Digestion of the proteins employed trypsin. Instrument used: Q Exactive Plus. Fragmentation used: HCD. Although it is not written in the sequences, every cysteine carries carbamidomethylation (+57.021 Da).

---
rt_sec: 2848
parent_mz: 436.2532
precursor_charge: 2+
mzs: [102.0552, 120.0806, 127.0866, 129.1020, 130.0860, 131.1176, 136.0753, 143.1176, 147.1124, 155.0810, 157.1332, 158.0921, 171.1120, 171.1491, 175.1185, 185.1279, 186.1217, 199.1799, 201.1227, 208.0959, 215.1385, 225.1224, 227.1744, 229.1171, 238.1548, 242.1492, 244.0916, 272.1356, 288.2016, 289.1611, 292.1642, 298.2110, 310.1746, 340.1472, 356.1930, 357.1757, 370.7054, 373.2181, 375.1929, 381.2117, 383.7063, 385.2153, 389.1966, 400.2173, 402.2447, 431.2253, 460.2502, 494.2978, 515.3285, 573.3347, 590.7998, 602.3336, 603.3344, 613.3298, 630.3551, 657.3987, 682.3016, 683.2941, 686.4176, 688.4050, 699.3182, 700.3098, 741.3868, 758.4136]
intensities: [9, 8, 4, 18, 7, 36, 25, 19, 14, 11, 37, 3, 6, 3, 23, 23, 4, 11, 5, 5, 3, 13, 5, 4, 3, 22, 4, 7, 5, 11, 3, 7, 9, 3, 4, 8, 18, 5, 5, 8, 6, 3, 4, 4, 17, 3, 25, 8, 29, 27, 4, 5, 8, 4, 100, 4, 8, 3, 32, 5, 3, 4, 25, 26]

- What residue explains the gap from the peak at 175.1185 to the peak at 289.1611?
  Observed 114.0426, residue mass 114.0429, matched to asparagine (N).

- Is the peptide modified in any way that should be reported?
  Modifications to report: none.

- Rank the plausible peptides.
  LQDLLNR, probability 0.90 or IQDILNR, probability 0.05

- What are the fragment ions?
  630.3551 = y5, 515.3285 = y4, 758.4136 = y6, 741.3868 = y6-NH3, 175.1185 = y1, 242.1492 = b2, 370.7054 = y6-H2O^2, 402.2447 = y3, 225.1224 = b2-NH3, 289.1611 = y2, 199.1799 = LL-CO internal, 357.1757 = b3, 272.1356 = y2-NH3, 227.1744 = LL internal, 201.1227 = DL-CO internal, 244.0916 = QD internal, 229.1171 = DL internal, 613.3298 = y5-NH3, 340.1472 = b3-NH3, 385.2153 = y3-NH3, 158.0921 = y1-NH3